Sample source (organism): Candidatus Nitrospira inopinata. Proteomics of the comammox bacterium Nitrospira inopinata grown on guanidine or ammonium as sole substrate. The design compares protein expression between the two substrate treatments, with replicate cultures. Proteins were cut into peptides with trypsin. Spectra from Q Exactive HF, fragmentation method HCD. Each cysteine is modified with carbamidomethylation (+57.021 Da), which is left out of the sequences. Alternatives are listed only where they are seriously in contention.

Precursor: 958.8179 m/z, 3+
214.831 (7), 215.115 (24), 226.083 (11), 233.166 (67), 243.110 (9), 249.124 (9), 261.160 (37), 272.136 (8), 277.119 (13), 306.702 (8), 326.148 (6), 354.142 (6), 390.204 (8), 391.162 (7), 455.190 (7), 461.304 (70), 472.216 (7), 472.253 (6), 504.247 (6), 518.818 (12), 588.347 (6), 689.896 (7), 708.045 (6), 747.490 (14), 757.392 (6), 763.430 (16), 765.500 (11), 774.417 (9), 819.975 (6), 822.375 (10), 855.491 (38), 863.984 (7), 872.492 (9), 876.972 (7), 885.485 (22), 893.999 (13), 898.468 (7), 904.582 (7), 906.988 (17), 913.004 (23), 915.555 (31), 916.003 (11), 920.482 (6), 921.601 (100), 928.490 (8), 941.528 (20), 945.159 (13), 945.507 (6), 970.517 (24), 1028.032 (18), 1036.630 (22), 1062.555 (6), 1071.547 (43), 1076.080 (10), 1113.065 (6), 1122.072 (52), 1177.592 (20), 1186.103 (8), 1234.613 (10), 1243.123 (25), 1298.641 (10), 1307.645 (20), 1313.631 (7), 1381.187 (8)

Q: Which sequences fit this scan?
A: {"IFENQTSDDDALFNLDDPLVAPLRR": "99%"}

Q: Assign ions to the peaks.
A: y8 921.601; y8++ 461.304; a2 233.166; y20++ 1122.072; y19++ 1071.547; y15++ 855.491; b2 261.160; y22++ 1243.123; int(NQ-CO) 215.115; y17++ 970.517; y16++ 913.004; y9 1036.630; y23++ 1307.645; y21-NH3++ 1177.592; y18++ 1028.032; y13++ 763.430; int(FE) 277.119; y9++ 518.818; y23-H2O++ 1298.641; y22-NH3++ 1234.613; int(NQ) 243.110; int(FE-CO) 249.124; y21++ 1186.103; b3 390.204; y24++ 1381.187; y5++ 306.702; int(FEN) 391.162; y12++ 689.896; y8-NH3 904.582; b4 504.247; y14++ 819.975; y20-H2O++ 1113.065

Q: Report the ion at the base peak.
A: The peak at m/z 921.601 is assigned to y8, which represents the last 8 residues (PLVAPLRR), charge 1+.

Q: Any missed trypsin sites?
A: The sequence shows 1: after R24.